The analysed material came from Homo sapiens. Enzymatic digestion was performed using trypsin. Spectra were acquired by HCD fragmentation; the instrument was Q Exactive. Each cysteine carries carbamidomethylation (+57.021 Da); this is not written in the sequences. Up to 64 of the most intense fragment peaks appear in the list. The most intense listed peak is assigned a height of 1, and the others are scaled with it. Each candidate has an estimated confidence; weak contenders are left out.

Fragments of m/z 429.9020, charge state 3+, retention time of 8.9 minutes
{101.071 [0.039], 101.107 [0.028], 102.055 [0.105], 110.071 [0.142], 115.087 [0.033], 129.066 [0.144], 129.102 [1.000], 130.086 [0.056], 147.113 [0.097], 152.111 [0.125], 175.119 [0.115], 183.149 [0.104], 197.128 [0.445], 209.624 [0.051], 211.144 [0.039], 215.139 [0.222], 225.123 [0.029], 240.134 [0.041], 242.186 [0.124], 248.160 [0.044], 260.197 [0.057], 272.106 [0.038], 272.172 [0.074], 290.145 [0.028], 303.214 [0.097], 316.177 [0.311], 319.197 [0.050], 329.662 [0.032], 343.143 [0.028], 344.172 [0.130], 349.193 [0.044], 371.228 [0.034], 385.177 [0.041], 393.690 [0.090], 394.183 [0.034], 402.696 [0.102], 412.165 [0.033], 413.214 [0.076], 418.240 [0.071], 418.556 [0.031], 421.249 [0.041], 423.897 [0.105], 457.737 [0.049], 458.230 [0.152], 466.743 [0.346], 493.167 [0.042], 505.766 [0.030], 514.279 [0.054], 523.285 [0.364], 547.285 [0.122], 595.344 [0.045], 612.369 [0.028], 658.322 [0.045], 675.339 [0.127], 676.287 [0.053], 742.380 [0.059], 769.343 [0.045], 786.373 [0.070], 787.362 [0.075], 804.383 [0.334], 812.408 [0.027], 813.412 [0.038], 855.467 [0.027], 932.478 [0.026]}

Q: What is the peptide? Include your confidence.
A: EILKEQEN[+0.9840]RK
Match probability: 99%
Competing matches: none found

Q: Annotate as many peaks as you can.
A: 101.07 imm. Q; 101.11 imm. K; 102.06 a1+; 129.10 y1-H2O+; 130.09 y1-NH3+; 147.11 y1+; 152.11 y2++; 209.62 y3++; 215.14 a2+; 225.12 b2-H2O+; 242.19 int LK; 303.21 y2+; 329.66 y5-NH3++; 349.19 y8+++; 371.23 int LKE; 393.69 y6-H2O++; 394.18 y6-NH3++; 402.70 y6++; 418.24 y3+; 423.90 parent-H2O+++; 457.74 y7-H2O++; 458.23 y7-NH3++; 466.74 y7++; 514.28 y8-H2O++; 523.29 y8++; 547.29 y4+; 595.34 b5-H2O+; 675.34 y5+; 786.37 y6-H2O+; 787.36 y6-NH3+; 804.38 y6+; 932.48 y7+